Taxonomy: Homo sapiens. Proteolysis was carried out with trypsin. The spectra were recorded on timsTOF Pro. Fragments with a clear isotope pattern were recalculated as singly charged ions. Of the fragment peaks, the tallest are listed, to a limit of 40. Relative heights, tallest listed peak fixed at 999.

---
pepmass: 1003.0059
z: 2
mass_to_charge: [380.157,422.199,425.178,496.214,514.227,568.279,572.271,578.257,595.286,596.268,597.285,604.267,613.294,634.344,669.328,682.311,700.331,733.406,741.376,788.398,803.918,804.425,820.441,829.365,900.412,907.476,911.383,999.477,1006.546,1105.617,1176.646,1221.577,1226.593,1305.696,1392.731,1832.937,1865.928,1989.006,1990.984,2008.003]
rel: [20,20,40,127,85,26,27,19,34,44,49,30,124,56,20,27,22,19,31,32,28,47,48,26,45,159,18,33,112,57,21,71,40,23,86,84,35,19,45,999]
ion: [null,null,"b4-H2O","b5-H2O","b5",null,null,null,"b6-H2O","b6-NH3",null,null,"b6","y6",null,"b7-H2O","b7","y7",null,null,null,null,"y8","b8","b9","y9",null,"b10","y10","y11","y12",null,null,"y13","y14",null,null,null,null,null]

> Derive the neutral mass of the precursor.
Using (m/z − 1.00728) × 2, the mass is 2003.997 Da.

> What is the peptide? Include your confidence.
{"EQANAVSEAVVSSVN(+0.98)TVATK": "probable"}

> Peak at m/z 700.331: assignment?
You are looking at b7 at m/z 700.331, which corresponds to the first 7 residues (EQANAVS), charge 1+.

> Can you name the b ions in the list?
b5, b6, b7, b8, b9 and b10.